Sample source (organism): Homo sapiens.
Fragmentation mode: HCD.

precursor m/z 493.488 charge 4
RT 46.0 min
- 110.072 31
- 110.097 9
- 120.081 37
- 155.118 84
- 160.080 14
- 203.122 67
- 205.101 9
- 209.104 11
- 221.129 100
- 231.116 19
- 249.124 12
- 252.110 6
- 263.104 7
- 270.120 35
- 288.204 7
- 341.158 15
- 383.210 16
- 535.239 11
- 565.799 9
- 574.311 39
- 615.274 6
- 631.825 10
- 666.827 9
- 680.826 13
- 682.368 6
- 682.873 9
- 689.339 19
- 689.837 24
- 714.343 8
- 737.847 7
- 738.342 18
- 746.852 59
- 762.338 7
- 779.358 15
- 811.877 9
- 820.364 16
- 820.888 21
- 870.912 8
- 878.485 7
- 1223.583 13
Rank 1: VMTFDDDIRVPFGHAHN
Conf.: 99%
Runners-up: none found
Molecular formula: C87H127N25O26S | Intensity explained: 73% | Protein match: Armadillo repeat-containing protein 6 (ARMC6, Q6NXE6) | Taxon: Homo sapiens | Stretches of unproven order: V1-M2, T3-F4, I8-V10, P11-F12, H16-N17
Marked peaks: Imm-H (110.072), Imm-F (120.081), y4³⁺ (160.080), a2 (203.122), internal-HA (209.104), internal-TF-CO (221.129), b2 (231.116), internal-TF (249.124), y2-H2O (252.110), internal-FD (263.104), y2 (270.120), y3 (341.158), y10³⁺ (383.210), y5 (535.239), y10-NH3²⁺ (565.799), y10²⁺ (574.311), y11²⁺ (631.825), y12-NH3²⁺ (680.826), y12²⁺ (689.339), y12²⁺ iso1 (689.837), y13-H2O²⁺ (737.847), y13²⁺ (746.852), y7-NH3 (762.338), y7 (779.358), y14-NH3²⁺ (811.877), y15²⁺ (870.912)